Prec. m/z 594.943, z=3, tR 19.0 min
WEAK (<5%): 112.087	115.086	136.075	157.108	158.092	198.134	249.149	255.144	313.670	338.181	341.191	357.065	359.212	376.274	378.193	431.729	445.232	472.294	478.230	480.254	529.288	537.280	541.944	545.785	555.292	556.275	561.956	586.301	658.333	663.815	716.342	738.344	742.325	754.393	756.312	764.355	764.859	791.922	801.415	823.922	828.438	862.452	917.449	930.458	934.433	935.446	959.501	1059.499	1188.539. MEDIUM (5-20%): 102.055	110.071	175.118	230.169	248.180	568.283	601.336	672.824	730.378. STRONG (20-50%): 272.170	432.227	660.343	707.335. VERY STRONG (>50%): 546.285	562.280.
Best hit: [+229.1629]-ELEEAEEERS[+79.9663]PR [99%]
PTMs: a TMT 6/10/11-plex tag on the N-terminus and phosphorylation on S10
Molecular formula: C67[13C]4H117N19[15N]O31P
Calculated monoisotopic mass: 1781.8036 Da
Bonds covered: 11 of 11
Order not fixed by the main ion series: none
Fragment matches: [(562.280, "p-H3PO4+++"), (272.170, "y2"), (707.335, "b10-H3PO4++"), (175.118, "y1"), (730.378, "b4"), (102.055, "imm(E)"), (230.169, "intact tag"), (601.336, "b3"), (672.824, "b9++"), (801.415, "b5"), (112.087, "imm(R-NH3)"), (313.670, "y5-H3PO4++"), (1059.499, "b7"), (478.230, "y8-H3PO4++"), (472.294, "b2"), (359.212, "b1"), (158.092, "y1-NH3"), (249.149, "y4-H3PO4++"), (930.458, "b6"), (1188.539, "b8"), (378.193, "y6-H3PO4++"), (255.144, "y2-NH3"), (663.815, "b9-H2O++"), (157.108, "y1-H2O"), (341.191, "y3-H3PO4")]

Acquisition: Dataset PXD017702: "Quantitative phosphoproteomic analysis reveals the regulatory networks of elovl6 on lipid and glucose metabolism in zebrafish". The sample was obtained from Danio rerio. Sample conditions: material: liver; extract: IMAC phosphopeptide enrichment; tmt mix: wild type and elovl6 knockout livers. Cleaved with trypsin. Data were collected with HCD fragmentation on Q Exactive Plus.